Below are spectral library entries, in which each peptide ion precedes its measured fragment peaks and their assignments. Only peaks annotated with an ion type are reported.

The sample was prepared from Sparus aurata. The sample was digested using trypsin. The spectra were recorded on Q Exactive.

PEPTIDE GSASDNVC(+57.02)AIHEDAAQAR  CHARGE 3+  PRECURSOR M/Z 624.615
• 131.081 / 20 (internal SA-CO)
• 133.042 / 11 (immonium C(cam))
• 141.065 / 7 (internal SA-H2O)
• 145.060 / 28 (b2+)
• 158.091 / 8 (y1-NH3+)
• 159.075 / 19 (internal SA)
• 175.118 / 28 (y1+)
• 198.086 / 51 (b3-H2O+)
• 200.102 / 54 (internal AQ)
• 203.065 / 11 (internal SD)
• 230.076 / 18 (internal DN)
• 232.073 / 14 (internal C(+57.02)A)
• 258.107 / 13 (internal DAA)
• 267.107 / 7 (internal HE)
• 317.107 / 20 (internal SDN)
• 331.141 / 9 (internal VC(+57.02)A)
• 416.175 / 9 (internal SDNV)
• 445.247 / 9 (y4+)
• 449.209 / 52 (y8++)
• 505.751 / 13 (y9++)
• 516.286 / 34 (y5+)
• 541.271 / 16 (y10++)
• 612.773 / 9 (y11-NH3++)
• 621.284 / 64 (y11++)
• 631.311 / 23 (y6+)
• 670.817 / 21 (y12++)
• 727.839 / 26 (y13++)
• 760.354 / 58 (y7+)
• 785.352 / 23 (y14++)
• 819.864 / 8 (y15-H2O++)
• 820.361 / 10 (y15-NH3++)
• 828.867 / 39 (y15++)
• 864.387 / 9 (y16++)
• 897.411 / 100 (y8+)
• 1010.496 / 31 (y9+)
• 1081.534 / 25 (y10+)
• 1241.562 / 29 (y11+)
How sure: 0.99